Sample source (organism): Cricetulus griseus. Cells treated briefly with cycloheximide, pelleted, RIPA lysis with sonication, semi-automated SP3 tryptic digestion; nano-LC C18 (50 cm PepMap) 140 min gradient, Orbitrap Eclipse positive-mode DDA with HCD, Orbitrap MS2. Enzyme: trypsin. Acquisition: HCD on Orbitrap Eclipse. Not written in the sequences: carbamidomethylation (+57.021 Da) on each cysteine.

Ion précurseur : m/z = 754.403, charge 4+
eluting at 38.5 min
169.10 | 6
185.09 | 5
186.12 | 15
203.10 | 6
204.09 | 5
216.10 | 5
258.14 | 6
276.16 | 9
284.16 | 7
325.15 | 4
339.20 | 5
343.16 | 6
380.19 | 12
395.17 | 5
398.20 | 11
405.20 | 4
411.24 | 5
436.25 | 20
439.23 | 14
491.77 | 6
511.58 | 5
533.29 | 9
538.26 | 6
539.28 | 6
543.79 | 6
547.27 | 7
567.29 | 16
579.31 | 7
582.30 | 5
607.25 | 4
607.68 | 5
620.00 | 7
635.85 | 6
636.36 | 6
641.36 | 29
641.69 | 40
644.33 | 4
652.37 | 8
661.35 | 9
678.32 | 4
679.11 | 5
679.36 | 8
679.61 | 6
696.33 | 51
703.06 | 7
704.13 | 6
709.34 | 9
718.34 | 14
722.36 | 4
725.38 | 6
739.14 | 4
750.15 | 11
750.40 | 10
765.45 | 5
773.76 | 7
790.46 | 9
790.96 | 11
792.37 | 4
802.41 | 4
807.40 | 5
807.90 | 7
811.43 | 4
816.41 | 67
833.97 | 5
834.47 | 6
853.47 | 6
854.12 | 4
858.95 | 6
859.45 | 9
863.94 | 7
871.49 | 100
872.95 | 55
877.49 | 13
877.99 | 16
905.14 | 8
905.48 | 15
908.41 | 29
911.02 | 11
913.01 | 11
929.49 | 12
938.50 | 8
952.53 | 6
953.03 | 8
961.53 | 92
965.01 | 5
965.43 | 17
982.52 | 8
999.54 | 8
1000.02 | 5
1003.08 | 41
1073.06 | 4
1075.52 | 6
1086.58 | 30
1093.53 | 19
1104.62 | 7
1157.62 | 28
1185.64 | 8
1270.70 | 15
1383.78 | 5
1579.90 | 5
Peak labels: 276.16 = y2 +EK, 405.20 = y3 +E, 533.29 = y4 +K, 661.35 = y5 +Q, 871.49 = y7 +PI, 436.25 = y7++, 999.54 = y8 +Q, 1086.58 = y9 +S, 543.79 = y9++, 1157.62 = y10 +A, 579.31 = y10++, 1270.70 = y11 +L, 635.85 = y11++, 1383.78 = y12 +I, 1579.90 = y14 +PV, 790.46 = y14++, 833.97 = y15++ +S, 877.49 = y16++ +S, 913.01 = y17++ +A, 961.53 = y18++ +P, 641.36 = y18+++, 703.06 = y20+++ +GK, 773.76 = y22+++ +PD, 859.45 = y24+++ +QE, 905.14 = y25+++ +H, 679.11 = y25++++, 203.10 = b2 +TT, 439.23 = b4 +VH, 567.29 = b5 +Q, 696.33 = b6 +E, 908.41 = b8 +PD, 965.43 = b9 +G, 1093.53 = b10 +K, 547.27 = b10++, 718.34 = b14++, 511.58 = b15+++ +P, 816.41 = b16++ +V, 872.95 = b17++ +I, 582.30 = b17+++, 929.49 = b18++ +L, 620.00 = b18+++, 965.01 = b19++ +A, 258.14 = y2-H2O, 982.52 = y8-NH3, 491.77 = y8-NH3++, 952.53 = y18-H2O++, 953.03 = y18-NH3++, 185.09 = b2-H2O, 284.16 = b3-H2O, 678.32 = b6-H2O, 1075.52 = b10-H2O, 538.26 = b10-H2O++, 709.34 = b14-H2O++, 807.40 = b16-H2O++, 863.94 = b17-H2O++, 411.24 = a4, 750.15 = prec-NH3++++, 169.10 = internal PA, 186.12 = internal GK, 216.10 = internal SQ, 339.20 = internal QPI, 343.16 = internal PASS, 395.17 = internal HQE, 398.20 = internal PDGK, 539.28 = internal PASSPV, 725.38 = internal PIQKEE, 636.36 = y11++ isotope, 641.69 = y18+++ isotope, 679.36 = y25++++ isotope, 679.61 = y25++++ 2nd isotope, 750.40 = prec-NH3++++ isotope, 790.96 = y14++ isotope, 807.90 = b16-H2O++ isotope, 834.47 = y15++ isotope, 877.99 = y16++ isotope, 905.48 = y25+++ isotope
Match: TTVHQEPDGKPASSPVILASQPIQKEEK [99%]
Modifications: none | Calculated monoisotopic mass: 3013.5720 Da | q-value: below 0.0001 | Measured neutral mass: 3013.583 Da | Order not shown by the fragments: P7-D8, P22-I23, E27-K28